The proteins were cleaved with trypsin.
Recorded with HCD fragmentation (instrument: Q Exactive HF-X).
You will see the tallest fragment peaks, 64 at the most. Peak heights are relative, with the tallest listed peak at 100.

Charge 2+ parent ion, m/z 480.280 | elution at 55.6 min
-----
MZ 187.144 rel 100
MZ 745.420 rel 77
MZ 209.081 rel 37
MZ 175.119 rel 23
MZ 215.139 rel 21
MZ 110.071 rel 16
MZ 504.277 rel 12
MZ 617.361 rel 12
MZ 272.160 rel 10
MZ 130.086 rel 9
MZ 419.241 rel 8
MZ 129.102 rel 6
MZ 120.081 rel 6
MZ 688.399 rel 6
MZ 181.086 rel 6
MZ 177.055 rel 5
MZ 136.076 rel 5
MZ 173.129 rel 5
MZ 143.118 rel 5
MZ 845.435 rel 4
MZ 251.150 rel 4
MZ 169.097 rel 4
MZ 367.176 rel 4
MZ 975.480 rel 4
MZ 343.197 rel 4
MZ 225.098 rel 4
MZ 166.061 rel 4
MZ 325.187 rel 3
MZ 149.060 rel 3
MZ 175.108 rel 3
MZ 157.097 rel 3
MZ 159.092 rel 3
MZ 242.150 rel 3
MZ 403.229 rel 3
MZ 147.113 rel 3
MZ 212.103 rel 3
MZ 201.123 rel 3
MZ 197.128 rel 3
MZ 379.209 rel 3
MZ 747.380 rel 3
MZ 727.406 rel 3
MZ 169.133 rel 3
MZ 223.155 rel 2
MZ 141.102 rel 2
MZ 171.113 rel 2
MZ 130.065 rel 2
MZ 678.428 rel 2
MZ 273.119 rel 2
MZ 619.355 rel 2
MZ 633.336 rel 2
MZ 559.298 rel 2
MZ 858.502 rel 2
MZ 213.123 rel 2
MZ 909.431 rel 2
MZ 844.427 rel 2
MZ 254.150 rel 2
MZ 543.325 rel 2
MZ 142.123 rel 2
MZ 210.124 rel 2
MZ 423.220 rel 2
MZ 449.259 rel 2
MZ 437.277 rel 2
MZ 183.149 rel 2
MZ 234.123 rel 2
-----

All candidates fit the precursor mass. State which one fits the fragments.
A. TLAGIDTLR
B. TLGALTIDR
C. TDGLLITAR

Candidate B: TLGALTIDR.

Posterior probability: 99%
Peak identities: 143.118 int(LG-CO), 171.113 int(LG), 175.119 y1, 187.144 a2, 197.128 b2-H2O, 215.139 b2, 242.150 int(LGA), 254.150 b3-H2O, 272.160 b3, 273.119 y2-NH3, 325.187 b4-H2O, 343.197 b4, 403.229 y3, 504.277 y4, 617.361 y5, 688.399 y6, 727.406 y7-H2O, 745.420 y7, 858.502 y8